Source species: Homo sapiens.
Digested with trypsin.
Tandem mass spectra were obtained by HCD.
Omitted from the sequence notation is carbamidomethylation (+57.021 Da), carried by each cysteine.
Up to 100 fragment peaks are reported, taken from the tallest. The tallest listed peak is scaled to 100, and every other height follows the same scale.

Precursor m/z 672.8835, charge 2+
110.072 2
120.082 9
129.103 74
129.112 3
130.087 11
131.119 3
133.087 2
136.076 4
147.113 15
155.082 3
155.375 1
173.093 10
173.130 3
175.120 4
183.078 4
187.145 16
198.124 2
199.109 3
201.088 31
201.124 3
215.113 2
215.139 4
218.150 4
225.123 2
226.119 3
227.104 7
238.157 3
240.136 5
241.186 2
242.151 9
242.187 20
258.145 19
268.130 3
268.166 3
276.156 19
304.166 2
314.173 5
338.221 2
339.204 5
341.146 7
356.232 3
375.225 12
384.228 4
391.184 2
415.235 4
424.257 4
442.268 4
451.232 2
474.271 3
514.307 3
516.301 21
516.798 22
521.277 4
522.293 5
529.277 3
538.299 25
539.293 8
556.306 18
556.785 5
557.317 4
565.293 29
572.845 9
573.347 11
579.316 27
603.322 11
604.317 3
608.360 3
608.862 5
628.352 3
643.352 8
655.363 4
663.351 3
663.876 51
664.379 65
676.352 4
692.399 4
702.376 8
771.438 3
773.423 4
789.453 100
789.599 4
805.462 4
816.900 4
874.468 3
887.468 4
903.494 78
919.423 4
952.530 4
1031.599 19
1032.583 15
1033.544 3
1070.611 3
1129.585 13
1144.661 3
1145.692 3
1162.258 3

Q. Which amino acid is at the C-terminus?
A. K (lysine).

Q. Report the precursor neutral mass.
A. 1343.752 Da, calculated as (m/z − 1.00728) × 2.

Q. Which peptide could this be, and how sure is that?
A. EALKNPIGFVEK [almost certain]

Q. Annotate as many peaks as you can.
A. 789.453: y7, 903.494: y8, 129.103: y1-H2O, 664.379: precursor-H2O^2+i, 663.876: precursor-H2O^2, 201.088: b2, 579.316: y5, 538.299: b5-H2O, 516.798: y9^2+i, 516.301: y9^2, 242.187: int LK, 276.156: y2, 258.145: y2-H2O, 1031.599: y9, 556.306: b5, 147.113: y1, 375.225: y3, 573.347: y10^2+i, 130.087: y1-NH3, 173.093: a2, 572.845: y10^2, 120.082: imm F, 314.173: b3, 522.293: y4, 183.078: b2-H2O, 805.462: b8-H2O, 424.257: b4-H2O, 952.530: b9-H2O, 415.235: int PIGF, 692.399: y6, 442.268: b4, 356.232: int LKN, 771.438: y7-H2O, 608.360: y11^2, 268.166: int PIG, 514.307: int PIGFV, 304.166: int GFV

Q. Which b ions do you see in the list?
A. b2, b3, b4 and b5.